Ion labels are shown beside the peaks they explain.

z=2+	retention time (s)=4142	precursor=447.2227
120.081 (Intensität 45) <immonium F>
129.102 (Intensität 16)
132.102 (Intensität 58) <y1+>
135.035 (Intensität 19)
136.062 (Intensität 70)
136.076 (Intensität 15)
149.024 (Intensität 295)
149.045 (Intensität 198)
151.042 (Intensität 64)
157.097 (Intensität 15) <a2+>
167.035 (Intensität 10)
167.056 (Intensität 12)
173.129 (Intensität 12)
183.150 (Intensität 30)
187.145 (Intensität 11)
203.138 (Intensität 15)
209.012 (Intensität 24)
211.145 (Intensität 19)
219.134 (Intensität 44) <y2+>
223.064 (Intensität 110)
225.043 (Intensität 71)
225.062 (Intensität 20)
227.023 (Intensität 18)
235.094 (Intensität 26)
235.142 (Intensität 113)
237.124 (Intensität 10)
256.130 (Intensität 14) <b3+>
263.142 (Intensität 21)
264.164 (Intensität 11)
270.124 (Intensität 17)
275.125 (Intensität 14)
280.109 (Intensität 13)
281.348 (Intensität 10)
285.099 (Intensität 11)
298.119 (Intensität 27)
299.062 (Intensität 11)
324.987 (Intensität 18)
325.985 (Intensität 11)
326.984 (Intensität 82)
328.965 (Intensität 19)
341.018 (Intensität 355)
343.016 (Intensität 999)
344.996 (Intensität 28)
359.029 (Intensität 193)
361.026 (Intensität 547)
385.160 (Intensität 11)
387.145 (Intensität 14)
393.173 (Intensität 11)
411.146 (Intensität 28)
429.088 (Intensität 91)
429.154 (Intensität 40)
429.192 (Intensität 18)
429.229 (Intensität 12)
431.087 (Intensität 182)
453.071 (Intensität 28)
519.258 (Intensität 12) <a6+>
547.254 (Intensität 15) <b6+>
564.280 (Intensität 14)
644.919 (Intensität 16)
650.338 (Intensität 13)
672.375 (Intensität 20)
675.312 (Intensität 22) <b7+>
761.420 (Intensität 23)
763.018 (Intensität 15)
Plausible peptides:
#1 SPASGFQSL | 90%
Mods: none
Calculated monoisotopic mass: 892.4290 Da
Error: +2.0 ppm
Explained intensity: 5%
Backbone bonds with an ion: 4 of 8
Species: Homo sapiens
Residues whose order the peaks leave open: S1-A3, S4-F6

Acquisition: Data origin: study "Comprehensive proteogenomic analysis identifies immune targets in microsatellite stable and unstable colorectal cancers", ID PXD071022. Sample origin: Homo sapiens. The sample: material: primary tumor tissue (colon); clinical group: colorectal adenocarcinoma; extract: HLA class I peptides (W6/32 immunoprecipitation). Keep in mind that nobody digested this sample with a protease before measuring it. Instrument: Orbitrap Ascend.